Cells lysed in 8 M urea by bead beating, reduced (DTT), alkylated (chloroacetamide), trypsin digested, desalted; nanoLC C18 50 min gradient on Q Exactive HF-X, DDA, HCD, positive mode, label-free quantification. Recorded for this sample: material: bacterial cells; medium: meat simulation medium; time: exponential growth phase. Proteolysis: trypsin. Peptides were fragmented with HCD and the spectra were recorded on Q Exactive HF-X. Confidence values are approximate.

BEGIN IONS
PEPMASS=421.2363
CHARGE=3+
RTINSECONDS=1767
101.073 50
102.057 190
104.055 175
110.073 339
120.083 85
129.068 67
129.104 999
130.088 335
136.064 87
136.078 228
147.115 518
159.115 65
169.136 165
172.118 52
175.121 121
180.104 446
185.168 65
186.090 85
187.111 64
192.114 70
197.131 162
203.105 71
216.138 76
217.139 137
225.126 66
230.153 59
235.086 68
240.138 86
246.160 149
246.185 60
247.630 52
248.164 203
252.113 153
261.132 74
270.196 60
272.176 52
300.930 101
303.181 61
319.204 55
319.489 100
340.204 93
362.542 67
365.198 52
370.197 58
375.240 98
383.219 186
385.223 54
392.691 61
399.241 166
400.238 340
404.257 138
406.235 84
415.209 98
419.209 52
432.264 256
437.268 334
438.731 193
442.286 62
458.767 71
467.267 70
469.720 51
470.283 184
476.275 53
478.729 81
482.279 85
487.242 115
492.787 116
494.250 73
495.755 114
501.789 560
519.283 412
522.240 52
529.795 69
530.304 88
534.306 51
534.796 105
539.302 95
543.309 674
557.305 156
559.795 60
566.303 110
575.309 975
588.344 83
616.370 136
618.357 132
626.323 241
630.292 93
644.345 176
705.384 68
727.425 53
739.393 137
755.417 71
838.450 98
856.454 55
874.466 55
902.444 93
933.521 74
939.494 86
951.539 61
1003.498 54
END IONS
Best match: RLEASSVN[Deamidated]GTVK 99%
Modifications: deamidation on N8
Calculated mass: 1260.6674 Da
Mass error: +15.6 ppm
Share of listed intensity explained: 26%
Cleavages seen: 9 of 11
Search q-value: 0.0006
Neutral mass: 1260.687 Da
Matched peaks: 102.057 imm. E | 129.104 y1-18 | 130.088 y1-17 | 147.115 y1 | 246.185 y2 | 270.196 b2 | 399.241 b3 | 404.257 y4 | 442.286 a4 | 470.283 b4 | 519.283 y5 | 539.302 b5-18 | 557.305 b5 | 618.357 y6 | 644.345 b6 | 705.384 y7